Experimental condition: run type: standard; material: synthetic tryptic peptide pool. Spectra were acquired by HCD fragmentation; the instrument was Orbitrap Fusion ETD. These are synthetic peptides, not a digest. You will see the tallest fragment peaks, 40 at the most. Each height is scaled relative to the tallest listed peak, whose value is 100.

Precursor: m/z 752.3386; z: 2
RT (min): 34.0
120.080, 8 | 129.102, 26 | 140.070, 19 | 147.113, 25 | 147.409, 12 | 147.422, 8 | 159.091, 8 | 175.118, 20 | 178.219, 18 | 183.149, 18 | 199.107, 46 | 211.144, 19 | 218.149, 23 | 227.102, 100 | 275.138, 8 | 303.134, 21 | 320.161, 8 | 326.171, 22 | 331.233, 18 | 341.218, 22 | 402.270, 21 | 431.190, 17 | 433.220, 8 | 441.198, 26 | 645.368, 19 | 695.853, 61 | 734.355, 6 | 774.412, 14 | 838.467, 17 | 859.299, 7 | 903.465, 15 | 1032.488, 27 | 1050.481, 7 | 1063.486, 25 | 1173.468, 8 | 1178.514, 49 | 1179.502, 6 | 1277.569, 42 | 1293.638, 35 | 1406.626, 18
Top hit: PEVDC[Carbamidomethyl]EEGWALAK - 90%
Molecular formula: C65H98N16O23S | Calculated mass: 1502.6711 Da | Share of listed intensity explained: 57% | Residues the ladder does not order: G8-W9
Identified fragments:
120.080, 8 "unassigned" | 129.102, 26 "y1-H2O" | 140.070, 19 "unassigned" | 147.113, 25 "y1" | 147.409, 12 "unassigned" | 147.422, 8 "unassigned" | 159.091, 8 "imm(W)" | 175.118, 20 "unassigned" | 178.219, 18 "unassigned" | 183.149, 18 "unassigned" | 199.107, 46 "a2" | 211.144, 19 "unassigned" | 218.149, 23 "y2" | 227.102, 100 "b2" | 275.138, 8 "unassigned" | 303.134, 21 "unassigned" | 320.161, 8 "unassigned" | 326.171, 22 "b3" | 331.233, 18 "y3" | 341.218, 22 "unassigned" | 402.270, 21 "y4" | 431.190, 17 "unassigned" | 433.220, 8 "unassigned" | 441.198, 26 "b4" | 645.368, 19 "y6" | 695.853, 61 "unassigned" | 734.355, 6 "unassigned" | 774.412, 14 "y7" | 838.467, 17 "unassigned" | 859.299, 7 "unassigned" | 903.465, 15 "y8" | 1032.488, 27 "unassigned" | 1050.481, 7 "unassigned" | 1063.486, 25 "y9" | 1173.468, 8 "unassigned" | 1178.514, 49 "y10" | 1179.502, 6 "y10 iso1" | 1277.569, 42 "y11" | 1293.638, 35 "unassigned" | 1406.626, 18 "y12"